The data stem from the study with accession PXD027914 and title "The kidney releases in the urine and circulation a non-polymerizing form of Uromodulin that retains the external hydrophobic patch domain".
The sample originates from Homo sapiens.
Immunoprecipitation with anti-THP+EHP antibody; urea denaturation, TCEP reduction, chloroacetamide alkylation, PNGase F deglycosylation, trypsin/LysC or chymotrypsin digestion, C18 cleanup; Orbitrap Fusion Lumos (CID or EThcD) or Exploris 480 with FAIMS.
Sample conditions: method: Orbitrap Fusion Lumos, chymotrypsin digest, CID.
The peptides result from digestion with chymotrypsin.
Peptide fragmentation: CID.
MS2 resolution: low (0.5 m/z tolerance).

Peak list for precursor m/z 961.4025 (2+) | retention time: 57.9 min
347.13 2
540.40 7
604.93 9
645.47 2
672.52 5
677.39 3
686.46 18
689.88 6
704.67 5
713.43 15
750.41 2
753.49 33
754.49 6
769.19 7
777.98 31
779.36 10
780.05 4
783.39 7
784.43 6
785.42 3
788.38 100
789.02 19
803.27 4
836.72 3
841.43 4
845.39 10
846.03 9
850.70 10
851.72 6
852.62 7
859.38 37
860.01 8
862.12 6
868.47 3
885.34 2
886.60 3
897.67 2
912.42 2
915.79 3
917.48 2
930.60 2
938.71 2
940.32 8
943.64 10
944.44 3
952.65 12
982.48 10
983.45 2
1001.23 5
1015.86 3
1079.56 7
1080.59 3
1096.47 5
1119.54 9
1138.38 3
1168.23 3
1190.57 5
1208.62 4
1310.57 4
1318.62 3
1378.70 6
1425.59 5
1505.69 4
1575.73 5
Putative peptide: C(+57.02)ADPC(+57.02)QAHRTLDEYW (prob. 99%)
Precursor error: +1.1 ppm
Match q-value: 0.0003
Organism: Homo sapiens
Measured neutral mass: 1920.790 Da
Assignments:
* 982.48 = y7
* 1119.54 = y8
* 1190.57 = y9
* 1318.62 = y10
* 1575.73 = y12
* 788.38 = y12^2+
* 846.03 = y13^2+
* 347.13 = b3
* 803.27 = b7
* 940.32 = b8
* 1096.47 = b9
* 1310.57 = b11
* 1425.59 = b12
* 713.43 = b12^2+
* 777.98 = b13^2+
* 859.38 = b14^2+
* 779.36 = y12-18^2+
* 1079.56 = b9-17
* 912.42 = a8
* 952.65 = parent-18^2+
* 983.45 = y7 M+1
* 1080.59 = b9-17 M+1